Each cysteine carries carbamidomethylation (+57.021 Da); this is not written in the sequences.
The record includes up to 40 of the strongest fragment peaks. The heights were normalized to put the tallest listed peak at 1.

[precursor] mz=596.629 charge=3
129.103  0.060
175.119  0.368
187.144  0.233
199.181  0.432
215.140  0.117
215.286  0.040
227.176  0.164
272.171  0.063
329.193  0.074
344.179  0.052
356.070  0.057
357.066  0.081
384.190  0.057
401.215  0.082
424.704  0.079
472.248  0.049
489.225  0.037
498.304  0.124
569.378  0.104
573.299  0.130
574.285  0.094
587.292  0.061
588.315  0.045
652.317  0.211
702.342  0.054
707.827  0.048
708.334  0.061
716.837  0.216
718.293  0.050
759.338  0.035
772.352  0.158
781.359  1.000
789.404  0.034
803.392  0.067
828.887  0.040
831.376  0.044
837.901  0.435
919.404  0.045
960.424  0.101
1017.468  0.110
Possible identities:
* ILEESRQETETAPER: 0.99
PTMs: none; Monoisotopic mass: 1786.8697 Da; From protein: non-specific serine/threonine protein kinase (FRAAL2647, Q0RMF8); Position in protein: 736-750; Species: Frankia alni; Measured neutral mass: 1786.865 Da; Order taken from the database: S5-E8, P13-E14
What each peak is: {"y1": 175.12, "y3": 401.22, "y4": 472.25, "y5": 573.30, "y6": 702.34, "y7": 803.39, "y11++": 652.32, "y12++": 716.84, "y13++": 781.36, "y14++": 837.90, "b2": 227.18, "y3-NH3": 384.19, "y12-H2O++": 707.83, "y13-H2O++": 772.35, "a2": 199.18, "y12-H2O++ isotope": 708.33}

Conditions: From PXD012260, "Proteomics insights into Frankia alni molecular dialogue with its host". Sample organism: Frankia alni ACN14a. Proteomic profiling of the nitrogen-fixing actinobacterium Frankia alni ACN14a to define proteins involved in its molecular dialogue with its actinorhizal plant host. Conditions of this sample: strain: ACN14a. enzyme=trypsin. Data were collected on Q Exactive.